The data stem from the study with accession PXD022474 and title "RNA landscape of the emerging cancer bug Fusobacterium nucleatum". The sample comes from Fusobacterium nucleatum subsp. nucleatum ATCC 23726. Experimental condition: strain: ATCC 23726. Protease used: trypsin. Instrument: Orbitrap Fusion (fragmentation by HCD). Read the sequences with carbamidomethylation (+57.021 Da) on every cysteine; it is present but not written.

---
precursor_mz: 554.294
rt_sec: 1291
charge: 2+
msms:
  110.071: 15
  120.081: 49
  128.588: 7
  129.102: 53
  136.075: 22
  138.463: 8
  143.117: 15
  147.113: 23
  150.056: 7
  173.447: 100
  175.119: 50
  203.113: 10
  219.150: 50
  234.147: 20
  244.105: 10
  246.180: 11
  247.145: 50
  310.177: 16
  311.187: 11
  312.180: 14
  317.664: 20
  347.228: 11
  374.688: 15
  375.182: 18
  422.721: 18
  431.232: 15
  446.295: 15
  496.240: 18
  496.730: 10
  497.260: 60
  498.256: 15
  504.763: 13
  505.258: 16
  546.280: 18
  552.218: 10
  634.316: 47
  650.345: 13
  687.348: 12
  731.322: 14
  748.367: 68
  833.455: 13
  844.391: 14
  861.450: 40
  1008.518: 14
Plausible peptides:
1. VFLNHGQHR	near certain, 99%
Modified residues: none; Theoretical neutral mass: 1106.5734 Da; Intensity explained: 53%; From protein: 2-hydroxyglutaryl-CoA dehydratase D-component (hgdB, D5RC19); Residues: 122-130; Specificity: one end was not made by the enzyme; Residues whose order the peaks leave open: G6-Q7
Labelled peaks:
748.367  y(6)
497.260  y(4)
219.150  a(2)
175.119  y(1)
247.145  b(2)
120.081  immonium F
634.316  y(5)
861.450  y(7)
317.664  y(5) 2+
422.721  y(7)-NH3 2+
110.071  immonium H
431.232  y(7) 2+
374.688  y(6) 2+
1008.518  y(8)
312.180  y(2)
504.763  y(8) 2+
650.345  b(6)-H2O